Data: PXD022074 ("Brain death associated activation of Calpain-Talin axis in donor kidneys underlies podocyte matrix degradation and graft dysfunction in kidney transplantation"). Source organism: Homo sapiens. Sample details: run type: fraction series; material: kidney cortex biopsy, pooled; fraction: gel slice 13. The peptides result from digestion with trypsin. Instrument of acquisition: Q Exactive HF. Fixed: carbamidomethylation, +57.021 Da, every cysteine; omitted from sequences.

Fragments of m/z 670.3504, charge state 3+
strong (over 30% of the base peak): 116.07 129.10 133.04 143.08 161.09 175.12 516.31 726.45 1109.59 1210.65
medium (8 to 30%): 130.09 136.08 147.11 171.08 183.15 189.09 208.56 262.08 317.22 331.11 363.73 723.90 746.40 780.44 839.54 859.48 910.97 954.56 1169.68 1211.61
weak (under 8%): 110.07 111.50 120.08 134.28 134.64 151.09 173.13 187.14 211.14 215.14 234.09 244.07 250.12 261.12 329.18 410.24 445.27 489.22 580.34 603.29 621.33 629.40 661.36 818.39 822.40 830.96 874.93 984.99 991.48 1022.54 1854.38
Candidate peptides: {"STCTINYSKDLPLAQGIK": "secure, 99%"}
Mods: only the fixed ones
Calculated mass: 2008.0299 Da
Precursor error: -0.3 ppm
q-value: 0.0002
Taxon: Homo sapiens
Measured neutral mass: 2008.029 Da
Explained peaks:
129.10,y1-H2O
726.45,y7
133.04,immonium C(cam)
161.09,a2
516.31,y5
189.09,b2
136.08,immonium Y
723.90,y13++
147.11,y1
839.54,y8
363.73,y7++
954.56,y9
910.97,y16++
317.22,y3
171.08,b2-H2O
1169.68,y11
780.44,y14++
331.11,b3-H2O
130.09,y1-NH3
830.96,y15++
629.40,y6
445.27,y4
580.34,int(PLAQGI)
410.24,int(PLAQ)
329.18,int(TIN)